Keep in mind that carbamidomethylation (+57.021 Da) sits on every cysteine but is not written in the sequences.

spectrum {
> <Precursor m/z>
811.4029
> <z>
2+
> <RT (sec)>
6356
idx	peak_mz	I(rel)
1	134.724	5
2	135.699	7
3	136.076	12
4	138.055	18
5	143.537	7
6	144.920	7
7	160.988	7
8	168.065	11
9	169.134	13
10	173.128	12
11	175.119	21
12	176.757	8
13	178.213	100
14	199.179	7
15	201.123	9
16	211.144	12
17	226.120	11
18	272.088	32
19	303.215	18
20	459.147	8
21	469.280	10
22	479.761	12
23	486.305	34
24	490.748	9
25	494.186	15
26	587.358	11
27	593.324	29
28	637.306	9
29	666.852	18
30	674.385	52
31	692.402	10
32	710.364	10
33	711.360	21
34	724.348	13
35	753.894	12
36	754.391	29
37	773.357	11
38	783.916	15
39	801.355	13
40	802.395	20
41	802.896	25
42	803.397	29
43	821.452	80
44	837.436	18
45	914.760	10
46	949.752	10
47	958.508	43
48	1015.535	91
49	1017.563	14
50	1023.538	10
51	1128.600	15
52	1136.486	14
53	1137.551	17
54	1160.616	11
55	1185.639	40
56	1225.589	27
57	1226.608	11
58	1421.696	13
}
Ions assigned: 175.119 (y1) | 486.305 (y4) | 587.358 (y5) | 674.385 (y6) | 821.452 (y7) | 958.508 (y8) | 479.761 (y8 2+) | 1015.535 (y9) | 1185.639 (y11) | 593.324 (y11 2+) | 666.852 (y12 2+) | 710.364 (y13 2+) | 753.894 (y14 2+) | 494.186 (b5) | 801.355 (b8) | 724.348 (b14 2+) | 469.280 (y4-NH3) | 272.088 (b3-H2O) | 773.357 (a8) | 802.395 (precursor-H2O 2+) | 802.896 (precursor-NH3 2+) | 211.144 (internal PL) | 803.397 (precursor-NH3 2+ isotope)
Top candidate: DSSFGLGHFSTPLTR [confident, 99%]
Mods: none | Elemental formula: C72H108N20O23 | Precursor mass error: +1.0 ppm | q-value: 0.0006 | Measured neutral mass: 1620.791 Da | Termini: one end was not made by the enzyme | Order not fixed by the main ion series: P12-T14

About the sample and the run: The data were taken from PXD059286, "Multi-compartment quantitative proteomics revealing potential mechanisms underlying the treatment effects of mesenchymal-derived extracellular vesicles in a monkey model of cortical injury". This one is from Macaca mulatta. Conditions of this sample: material: depleted plasma; health: cortical injury of primary motor cortex; time: 14 days after injury (before second infusion). Protein digestion was performed with trypsin. The peptide ions were fragmented by HCD; the mass spectrometer was Orbitrap Fusion Lumos.